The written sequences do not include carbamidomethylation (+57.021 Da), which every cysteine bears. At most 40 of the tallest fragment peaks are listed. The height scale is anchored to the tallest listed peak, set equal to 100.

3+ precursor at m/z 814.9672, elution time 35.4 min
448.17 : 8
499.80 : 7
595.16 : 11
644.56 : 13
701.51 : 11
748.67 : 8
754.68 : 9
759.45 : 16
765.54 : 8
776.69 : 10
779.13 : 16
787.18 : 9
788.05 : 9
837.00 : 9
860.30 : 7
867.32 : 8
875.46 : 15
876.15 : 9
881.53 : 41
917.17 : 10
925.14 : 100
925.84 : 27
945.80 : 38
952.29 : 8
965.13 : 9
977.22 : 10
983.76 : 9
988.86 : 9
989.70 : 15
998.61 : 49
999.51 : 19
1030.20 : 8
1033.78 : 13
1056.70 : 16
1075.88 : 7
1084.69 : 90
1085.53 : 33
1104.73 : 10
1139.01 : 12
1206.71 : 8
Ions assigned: b4 (448.17); y8²⁺ (499.80); b5 (595.16); y10²⁺ (644.56); y12²⁺ (759.45); y19³⁺ (776.69); b7-H2O (779.13); y14²⁺ (881.53); y15²⁺ (925.14); y8 or y16²⁺ (998.61); y18²⁺ (1084.69)
First choice: DCGDFSDEDDCESEPRPPCR
P(correct): 90%
Other contenders: none close
Mods: only the fixed ones
Error: +0.1 ppm
Matched intensity: 50%
Bonds covered: 8 of 19
Protein's organism: Homo sapiens
Cleavage: one end was not made by the enzyme
Stretches of unproven order: G3-D4, D7-E8, C11-E12, S13-R20

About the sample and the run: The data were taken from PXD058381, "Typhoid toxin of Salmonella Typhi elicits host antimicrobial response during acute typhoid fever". Sampled organism(s): Homo sapiens. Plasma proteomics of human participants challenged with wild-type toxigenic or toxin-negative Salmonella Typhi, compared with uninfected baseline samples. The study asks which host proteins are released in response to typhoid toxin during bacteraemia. enzyme=trypsin. Measured on LTQ Orbitrap Elite (CID). Expect fragment mass errors of up to 0.5 m/z.